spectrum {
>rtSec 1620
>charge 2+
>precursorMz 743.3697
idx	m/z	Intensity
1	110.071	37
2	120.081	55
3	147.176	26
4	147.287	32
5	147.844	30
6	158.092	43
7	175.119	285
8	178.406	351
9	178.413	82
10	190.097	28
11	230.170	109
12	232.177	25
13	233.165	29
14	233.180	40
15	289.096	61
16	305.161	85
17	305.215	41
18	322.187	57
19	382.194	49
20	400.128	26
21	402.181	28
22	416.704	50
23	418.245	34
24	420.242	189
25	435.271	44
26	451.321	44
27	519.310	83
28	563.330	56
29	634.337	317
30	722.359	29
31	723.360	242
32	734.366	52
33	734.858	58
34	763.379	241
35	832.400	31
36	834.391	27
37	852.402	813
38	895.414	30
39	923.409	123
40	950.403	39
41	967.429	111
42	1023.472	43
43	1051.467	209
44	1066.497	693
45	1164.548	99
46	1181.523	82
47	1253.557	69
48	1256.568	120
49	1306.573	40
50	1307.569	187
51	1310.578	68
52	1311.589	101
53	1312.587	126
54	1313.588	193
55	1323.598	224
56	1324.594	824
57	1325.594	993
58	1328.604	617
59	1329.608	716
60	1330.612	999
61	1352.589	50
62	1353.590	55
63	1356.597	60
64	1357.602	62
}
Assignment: (tmtpro)-DVDEC(cam)QLFR
Chance of being right: 0.99
Monoisotopic mass: 1484.7254 Da; Intensity explained: 38%; Bonds covered: 8 of 8; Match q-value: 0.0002; Protein: Latent-transforming growth factor beta-binding protein 4 (LTBP4, Q8N2S1); Organism: Homo sapiens; Neutral mass: 1484.725 Da; Order not fixed by the main ion series: none
Labelled peaks:
  175.119 y1 +R
  322.187 y2 +F
  435.271 y3 +L
  563.330 y4 +Q
  723.360 y5 +C(cam)
  852.402 y6 +E
  967.429 y7 +D
  1066.497 y8 +V
  420.242 b1 +(tmtpro)-D
  519.310 b2 +V
  634.337 b3 +D
  763.379 b4 +E
  923.409 b5 +C(cam)
  1051.467 b6 +Q
  1164.548 b7 +L
  158.092 y1-NH3
  305.161 y2-NH3
  418.245 y3-NH3
  834.391 y6-H2O
  950.403 y7-NH3
  895.414 a5
  1023.472 a6
  734.366 precursor-H2O^2+
  734.858 precursor-NH3^2+
  402.181 int(C(cam)QL)
  120.081 imm(F)
  305.215 intact tag

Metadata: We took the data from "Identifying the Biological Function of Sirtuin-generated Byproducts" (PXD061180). The analysed material came from Homo sapiens. The study asks whether O-acetyl-ADP-ribose, a byproduct of sirtuin deacetylation, and related metabolites bind proteins. HCT116 cell lysates were treated with water or each metabolite, heated over a temperature gradient, and the soluble proteome was quantified in one TMTpro multiplex using a proteome integral solubility (PISA) assay. The runs are basic reversed-phase fractions of that single multiplex. Conditions of this sample: strain: HCT116; material: cell lysate; extract: soluble fraction after 48-58 °C heat gradient; multiplexed treatments: water control, O-acetyl-ADP-ribose, ADP-ribose, nicotinamide, NAD, AMP (1 mM each). The digestion used trypsin. Precursors were fragmented using HCD; instrument: Orbitrap Fusion Lumos.